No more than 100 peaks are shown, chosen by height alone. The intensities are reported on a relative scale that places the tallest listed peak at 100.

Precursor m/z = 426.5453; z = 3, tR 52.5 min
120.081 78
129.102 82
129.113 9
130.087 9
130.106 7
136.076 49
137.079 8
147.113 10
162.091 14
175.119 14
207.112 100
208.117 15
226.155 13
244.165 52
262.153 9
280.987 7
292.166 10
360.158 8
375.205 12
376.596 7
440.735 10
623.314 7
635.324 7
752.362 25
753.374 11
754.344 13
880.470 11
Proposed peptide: SFYKEFTMPK (secure, 99%)
PTMs: none | Precursor mass error: -1.7 ppm | Share of listed intensity explained: 83% | Backbone bonds with an ion: 6 of 9
Fragment ions: 120.08 = F immonium, 129.10 = y1-H2O, 130.09 = y1-NH3, 130.11 = y1-H2O 13C, 136.08 = Y immonium, 137.08 = Y immonium 13C, 147.11 = y1, 207.11 = a2, 208.12 = a2 13C, 226.16 = y2-H2O, 244.17 = y2, 292.17 = internal YK, 375.21 = y3, 440.74 = y7++, 623.31 = y5, 752.36 = y6, 880.47 = y7

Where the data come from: The proteins underwent trypsin digestion. The mass spectrometer used for acquisition was Q Exactive HF.